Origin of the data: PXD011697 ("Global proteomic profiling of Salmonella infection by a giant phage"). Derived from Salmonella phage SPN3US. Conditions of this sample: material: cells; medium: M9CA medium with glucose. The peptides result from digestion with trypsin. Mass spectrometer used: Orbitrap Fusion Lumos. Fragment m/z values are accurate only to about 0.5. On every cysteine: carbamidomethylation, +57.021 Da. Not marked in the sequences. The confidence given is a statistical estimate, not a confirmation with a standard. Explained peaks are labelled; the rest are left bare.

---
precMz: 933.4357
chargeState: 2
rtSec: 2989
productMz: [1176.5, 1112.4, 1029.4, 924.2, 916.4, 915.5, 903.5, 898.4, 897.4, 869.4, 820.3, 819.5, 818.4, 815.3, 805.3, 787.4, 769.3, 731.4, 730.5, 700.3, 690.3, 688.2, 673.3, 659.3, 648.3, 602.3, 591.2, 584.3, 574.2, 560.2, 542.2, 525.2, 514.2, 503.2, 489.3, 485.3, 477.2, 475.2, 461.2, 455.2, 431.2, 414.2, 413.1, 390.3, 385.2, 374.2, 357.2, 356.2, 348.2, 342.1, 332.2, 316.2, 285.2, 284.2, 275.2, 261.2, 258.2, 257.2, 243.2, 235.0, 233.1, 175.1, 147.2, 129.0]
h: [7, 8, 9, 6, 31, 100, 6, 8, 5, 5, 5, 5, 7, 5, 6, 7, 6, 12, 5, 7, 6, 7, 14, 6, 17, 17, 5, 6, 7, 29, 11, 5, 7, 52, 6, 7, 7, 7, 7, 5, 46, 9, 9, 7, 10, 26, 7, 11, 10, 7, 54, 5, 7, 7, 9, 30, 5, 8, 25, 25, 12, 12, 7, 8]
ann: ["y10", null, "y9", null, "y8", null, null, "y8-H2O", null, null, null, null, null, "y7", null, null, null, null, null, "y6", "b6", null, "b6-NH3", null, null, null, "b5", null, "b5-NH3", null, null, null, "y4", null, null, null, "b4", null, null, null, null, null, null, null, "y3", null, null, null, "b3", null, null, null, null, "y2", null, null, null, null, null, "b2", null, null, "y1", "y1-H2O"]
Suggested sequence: SM(ox)LENVM(ox)LTDSVETHK (confidence 99%)
Mods: oxidation on M2 and oxidation on M7
Intensity explained: 22%